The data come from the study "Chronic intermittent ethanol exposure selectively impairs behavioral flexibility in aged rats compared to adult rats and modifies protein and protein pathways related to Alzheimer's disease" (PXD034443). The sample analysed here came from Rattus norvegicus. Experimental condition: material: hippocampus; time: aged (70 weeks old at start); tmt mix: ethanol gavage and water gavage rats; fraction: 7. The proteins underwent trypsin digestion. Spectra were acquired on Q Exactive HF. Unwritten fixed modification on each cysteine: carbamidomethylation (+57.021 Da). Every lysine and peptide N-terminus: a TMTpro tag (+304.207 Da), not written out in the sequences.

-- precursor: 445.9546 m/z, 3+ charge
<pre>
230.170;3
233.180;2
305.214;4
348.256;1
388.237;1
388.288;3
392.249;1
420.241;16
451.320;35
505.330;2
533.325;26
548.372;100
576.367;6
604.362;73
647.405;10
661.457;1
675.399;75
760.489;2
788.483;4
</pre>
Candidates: {"DLAAIPK": 0.55, "DLAALPK": 0.40}
Leucine and isoleucine cannot be told apart here.
Ion assignments for the first candidate:
- y2, 548.372
- b4, 675.399
- b3, 604.362
- y1, 451.320
- b2, 533.325
- b1, 420.241
- a4, 647.405
- a3, 576.367
- intact tag, 305.214
- b5, 788.483
- a2, 505.330
- a5, 760.489
- y3, 661.457
- a1, 392.249